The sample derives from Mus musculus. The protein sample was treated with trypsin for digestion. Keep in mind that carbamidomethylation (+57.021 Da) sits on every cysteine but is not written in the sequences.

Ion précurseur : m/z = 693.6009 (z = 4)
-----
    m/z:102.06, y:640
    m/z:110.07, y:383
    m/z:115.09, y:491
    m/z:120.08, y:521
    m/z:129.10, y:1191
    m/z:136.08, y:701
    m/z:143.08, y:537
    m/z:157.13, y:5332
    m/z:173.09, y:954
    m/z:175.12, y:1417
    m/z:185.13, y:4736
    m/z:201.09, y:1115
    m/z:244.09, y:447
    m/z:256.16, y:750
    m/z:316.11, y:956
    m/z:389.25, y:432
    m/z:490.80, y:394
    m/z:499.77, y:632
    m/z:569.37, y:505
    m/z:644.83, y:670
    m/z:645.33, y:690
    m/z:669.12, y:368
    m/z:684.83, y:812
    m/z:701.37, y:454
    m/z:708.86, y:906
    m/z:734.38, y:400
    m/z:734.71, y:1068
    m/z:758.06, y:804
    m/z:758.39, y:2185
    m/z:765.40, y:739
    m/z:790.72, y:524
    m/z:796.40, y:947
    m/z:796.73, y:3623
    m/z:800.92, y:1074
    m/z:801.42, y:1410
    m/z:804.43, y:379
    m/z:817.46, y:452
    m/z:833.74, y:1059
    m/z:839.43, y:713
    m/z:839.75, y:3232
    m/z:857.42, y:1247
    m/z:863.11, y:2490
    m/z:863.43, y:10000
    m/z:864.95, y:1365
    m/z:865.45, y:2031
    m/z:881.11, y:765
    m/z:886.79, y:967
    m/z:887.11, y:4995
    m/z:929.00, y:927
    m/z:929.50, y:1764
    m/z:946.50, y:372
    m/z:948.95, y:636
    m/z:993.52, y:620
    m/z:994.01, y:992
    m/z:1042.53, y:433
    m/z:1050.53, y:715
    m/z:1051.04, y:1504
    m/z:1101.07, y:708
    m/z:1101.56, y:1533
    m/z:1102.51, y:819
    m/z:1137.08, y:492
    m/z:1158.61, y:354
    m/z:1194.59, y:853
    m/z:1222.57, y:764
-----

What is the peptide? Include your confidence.
LAAEDATNEKQALQGEREGLEETLR (confident)

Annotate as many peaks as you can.
m/z 175.12: y1
m/z 389.25: y3
m/z 644.83: y11++
m/z 708.86: y12++
m/z 765.40: y13++
m/z 800.92: y14++
m/z 864.95: y15++
m/z 929.00: y16++
m/z 993.52: y17++
m/z 1050.53: y18++
m/z 1101.07: y19++
m/z 734.38: y19+++
m/z 758.06: y20+++
m/z 796.40: y21+++
m/z 185.13: b2
m/z 256.16: b3
m/z 157.13: a2
m/z 316.11: internal-AED
m/z 102.06: imm. E
m/z 645.33: y11++ M+1
m/z 801.42: y14++ M+1
m/z 865.45: y15++ M+1
m/z 929.50: y16++ M+1
m/z 994.01: y17++ M+1
m/z 1051.04: y18++ M+1
m/z 1101.56: y19++ M+1

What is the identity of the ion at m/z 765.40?
What appears at m/z 765.40 is y13++, namely the last 13 residues (LQGEREGLEETLR), charge 2+.